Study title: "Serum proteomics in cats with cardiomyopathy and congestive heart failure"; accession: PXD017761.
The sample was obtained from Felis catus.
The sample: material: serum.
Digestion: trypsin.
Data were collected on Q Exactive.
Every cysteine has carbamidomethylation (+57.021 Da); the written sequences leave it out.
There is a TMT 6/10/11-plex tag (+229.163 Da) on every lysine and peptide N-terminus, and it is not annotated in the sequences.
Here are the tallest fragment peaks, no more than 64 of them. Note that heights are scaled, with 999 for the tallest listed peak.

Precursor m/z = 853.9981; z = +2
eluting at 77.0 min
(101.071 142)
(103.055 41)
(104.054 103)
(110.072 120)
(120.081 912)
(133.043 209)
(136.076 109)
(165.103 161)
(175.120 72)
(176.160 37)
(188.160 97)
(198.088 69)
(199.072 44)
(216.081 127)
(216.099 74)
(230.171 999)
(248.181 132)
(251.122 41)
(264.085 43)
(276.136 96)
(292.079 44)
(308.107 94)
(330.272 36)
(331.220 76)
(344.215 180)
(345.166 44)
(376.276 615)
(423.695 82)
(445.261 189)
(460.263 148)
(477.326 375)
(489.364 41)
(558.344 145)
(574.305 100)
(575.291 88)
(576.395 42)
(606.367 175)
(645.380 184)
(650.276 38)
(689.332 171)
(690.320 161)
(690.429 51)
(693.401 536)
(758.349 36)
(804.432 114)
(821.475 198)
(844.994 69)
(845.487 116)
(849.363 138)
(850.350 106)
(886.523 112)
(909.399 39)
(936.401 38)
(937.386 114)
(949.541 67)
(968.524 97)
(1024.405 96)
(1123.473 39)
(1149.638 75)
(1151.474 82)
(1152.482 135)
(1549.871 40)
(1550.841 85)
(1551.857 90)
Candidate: NTLSLQMNSLK
Est. probability: 0.99
Chemical formula: C68[13C]8H133N17[15N]2O22S
Calculated mass: 1705.9802 Da
Precursor mass error: +0.8 ppm
Protein match: IgH variable region (A0A291NGT3)
Location: 96-106
Residues whose order the peaks leave open: none
Fragment assignments:
- 230.171: tag ion
- 376.276: y1
- 821.475: y5
- 445.261: b2
- 645.380: b4
- 344.215: b1
- 558.344: b3
- 101.071: imm(Q)
- 845.487: prec-NH3(2+)
- 886.523: b6
- 104.054: imm(M)
- 1149.638: y8
- 844.994: prec-H2O(2+)
- 949.541: y6
- 690.429: y4
- 576.395: y3
- 489.364: y2